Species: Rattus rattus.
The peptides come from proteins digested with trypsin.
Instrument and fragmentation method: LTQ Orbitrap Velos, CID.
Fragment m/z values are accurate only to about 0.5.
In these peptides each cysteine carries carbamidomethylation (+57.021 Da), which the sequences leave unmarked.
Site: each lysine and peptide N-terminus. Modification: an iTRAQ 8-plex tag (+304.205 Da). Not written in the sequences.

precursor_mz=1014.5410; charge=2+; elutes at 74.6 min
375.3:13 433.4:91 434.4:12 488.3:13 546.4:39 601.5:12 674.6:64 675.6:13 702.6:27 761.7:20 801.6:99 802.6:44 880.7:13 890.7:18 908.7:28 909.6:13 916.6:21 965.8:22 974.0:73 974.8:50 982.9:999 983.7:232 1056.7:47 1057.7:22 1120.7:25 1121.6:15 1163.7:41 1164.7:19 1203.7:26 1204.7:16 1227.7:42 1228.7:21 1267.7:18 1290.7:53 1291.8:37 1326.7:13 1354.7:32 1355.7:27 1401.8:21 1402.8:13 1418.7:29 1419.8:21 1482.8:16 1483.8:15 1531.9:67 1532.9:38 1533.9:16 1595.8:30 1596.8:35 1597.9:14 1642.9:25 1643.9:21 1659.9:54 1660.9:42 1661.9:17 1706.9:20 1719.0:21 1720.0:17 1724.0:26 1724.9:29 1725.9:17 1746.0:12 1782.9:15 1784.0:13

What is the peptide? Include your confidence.
QLQSFGM[Oxidation]DVTLLEAR, probability 0.99

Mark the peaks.
488.3 y4; 702.6 y6; 801.6 y7; 916.6 y8; 1120.7 y10; 1354.7 y12; 1595.8 y14; 433.4 b1; 546.4 b2; 674.6 b3; 908.7 b5; 965.8 b6; 1227.7 b8; 1326.7 b9; 434.4 b1 isotope; 675.6 b3 isotope; 802.6 y7 isotope; 909.6 b5 isotope; 1121.6 y10 isotope; 1228.7 b8 isotope; 1355.7 y12 isotope; 1596.8 y14 isotope

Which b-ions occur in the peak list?
b1, b2, b3, b5, b6, b8 and b9.